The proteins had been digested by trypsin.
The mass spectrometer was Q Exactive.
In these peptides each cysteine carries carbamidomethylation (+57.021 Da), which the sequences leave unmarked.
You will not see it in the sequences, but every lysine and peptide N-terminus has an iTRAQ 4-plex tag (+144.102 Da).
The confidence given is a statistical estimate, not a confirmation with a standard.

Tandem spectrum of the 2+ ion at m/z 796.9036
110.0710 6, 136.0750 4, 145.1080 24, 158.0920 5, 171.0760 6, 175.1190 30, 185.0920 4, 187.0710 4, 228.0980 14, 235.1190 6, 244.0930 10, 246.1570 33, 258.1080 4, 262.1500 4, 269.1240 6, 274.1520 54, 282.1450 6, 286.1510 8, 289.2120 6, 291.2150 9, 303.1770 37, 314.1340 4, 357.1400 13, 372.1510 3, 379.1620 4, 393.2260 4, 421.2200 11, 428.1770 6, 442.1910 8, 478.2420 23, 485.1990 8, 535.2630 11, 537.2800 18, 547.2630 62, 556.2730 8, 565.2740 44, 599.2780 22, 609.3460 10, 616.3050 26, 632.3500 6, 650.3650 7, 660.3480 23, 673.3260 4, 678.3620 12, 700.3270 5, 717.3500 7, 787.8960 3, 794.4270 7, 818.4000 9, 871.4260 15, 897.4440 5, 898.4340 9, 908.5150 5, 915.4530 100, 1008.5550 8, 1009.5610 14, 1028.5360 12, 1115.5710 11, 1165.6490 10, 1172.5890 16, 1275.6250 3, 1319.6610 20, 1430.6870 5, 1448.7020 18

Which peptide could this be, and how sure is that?
EFGSLPTTPSEQR
Chance of being right: 99%
Competing matches: n/a

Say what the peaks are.
cleaved tag at 145.1080 | y1-NH3 at 158.0920 | y1 at 175.1190 | int(PS) at 185.0920 | a1 at 246.1570 | int(EQ) at 258.1080 | b1 at 274.1520 | y2-NH3 at 286.1510 | y2 at 303.1770 | int(PSE) at 314.1340 | a2 at 393.2260 | b2 at 421.2200 | int(PSEQ) at 442.1910 | b3 at 478.2420 | a4 at 537.2800 | b4-H2O at 547.2630 | b4 at 565.2740 | y5-NH3 at 599.2780 | y5 at 616.3050 | a5 at 650.3650 | b5-H2O at 660.3480 | b5 at 678.3620 | y6-NH3 at 700.3270 | y6 at 717.3500 | prec-H2O 2+ at 787.8960 | y7 at 818.4000 | y8-H2O at 897.4440 | y8-NH3 at 898.4340 | y8 at 915.4530 | y9 at 1028.5360 | y10 at 1115.5710 | y11 at 1172.5890 | y12 at 1319.6610

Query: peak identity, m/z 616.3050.
The ion y5 gives the peak at m/z 616.3050; it corresponds to the last 5 residues (PSEQR), charge 1+.

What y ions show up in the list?
y1, y2, y5, y6, y7, y8, y9, y10, y11 and y12.

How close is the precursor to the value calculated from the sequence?
Calculated m/z: 796.9055; error: -2.3 ppm.

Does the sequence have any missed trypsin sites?
Missed sites: 0.